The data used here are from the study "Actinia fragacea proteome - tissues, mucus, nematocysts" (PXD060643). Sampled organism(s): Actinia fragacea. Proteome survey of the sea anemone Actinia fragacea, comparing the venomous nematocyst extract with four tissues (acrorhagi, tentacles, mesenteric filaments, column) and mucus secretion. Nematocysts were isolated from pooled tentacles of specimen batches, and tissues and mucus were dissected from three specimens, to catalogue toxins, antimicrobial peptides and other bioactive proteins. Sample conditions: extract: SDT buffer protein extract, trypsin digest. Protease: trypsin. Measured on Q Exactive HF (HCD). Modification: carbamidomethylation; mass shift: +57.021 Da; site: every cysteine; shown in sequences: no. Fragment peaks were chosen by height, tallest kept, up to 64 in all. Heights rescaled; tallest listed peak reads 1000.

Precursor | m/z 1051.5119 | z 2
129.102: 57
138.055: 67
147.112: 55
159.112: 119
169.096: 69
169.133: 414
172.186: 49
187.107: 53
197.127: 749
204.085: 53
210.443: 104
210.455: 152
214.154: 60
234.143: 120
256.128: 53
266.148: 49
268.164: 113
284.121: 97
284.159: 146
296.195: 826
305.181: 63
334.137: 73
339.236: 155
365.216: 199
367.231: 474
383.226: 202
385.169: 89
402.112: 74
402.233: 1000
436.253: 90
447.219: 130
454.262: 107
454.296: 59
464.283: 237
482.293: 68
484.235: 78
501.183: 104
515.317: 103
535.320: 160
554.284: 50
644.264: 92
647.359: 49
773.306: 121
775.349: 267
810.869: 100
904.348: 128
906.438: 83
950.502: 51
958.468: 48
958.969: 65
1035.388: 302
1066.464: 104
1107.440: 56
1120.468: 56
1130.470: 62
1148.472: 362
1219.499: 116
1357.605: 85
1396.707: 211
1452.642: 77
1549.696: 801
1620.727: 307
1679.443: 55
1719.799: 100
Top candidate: SVPVVAPGETVCEMMIPASK
Estimated confidence: near certain
Modified residues: only the fixed ones
Elemental formula: C90H152N22O29S3
Precursor error: -7.9 ppm
Share of listed intensity explained: 72%
Cleavages seen: 13 of 19
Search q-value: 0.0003
From protein: Far upstream element-binding protein 3-like isoform X1 (LOC116290080, A0A6P8H924)
Termini: one end was not made by the enzyme
Residues the ladder does not order: S1-V2, G8-V11, E13-M15
Peak annotations:
m/z 147.112: y(1)
m/z 234.143: y(2)
m/z 305.181: y(3)
m/z 402.233: y(4)
m/z 515.317: y(5)
m/z 906.438: y(8)
m/z 1066.464: y(9)
m/z 1452.642: y(13)
m/z 1549.696: y(14)
m/z 775.349: y(14)^2
m/z 1620.727: y(15)
m/z 810.869: y(15)^2
m/z 1719.799: y(16)
m/z 958.468: y(18)^2
m/z 187.107: b(2)
m/z 284.159: b(3)
m/z 383.226: b(4)
m/z 482.293: b(5)
m/z 129.102: y(1)-H2O
m/z 169.096: b(2)-H2O
m/z 266.148: b(3)-H2O
m/z 365.216: b(4)-H2O
m/z 464.283: b(5)-H2O
m/z 535.320: b(6)-H2O
m/z 159.112: a(2)
m/z 454.296: a(5)
m/z 169.133: VP-CO internal
m/z 197.127: VP internal
m/z 256.128: PAS internal
m/z 268.164: VAP internal
m/z 284.121: PGE internal
m/z 296.195: VPV internal
m/z 367.231: PVVA internal
m/z 385.169: PGET internal
m/z 484.235: PGETV internal
m/z 644.264: PGETVC internal
m/z 958.969: y(18)^2 isotope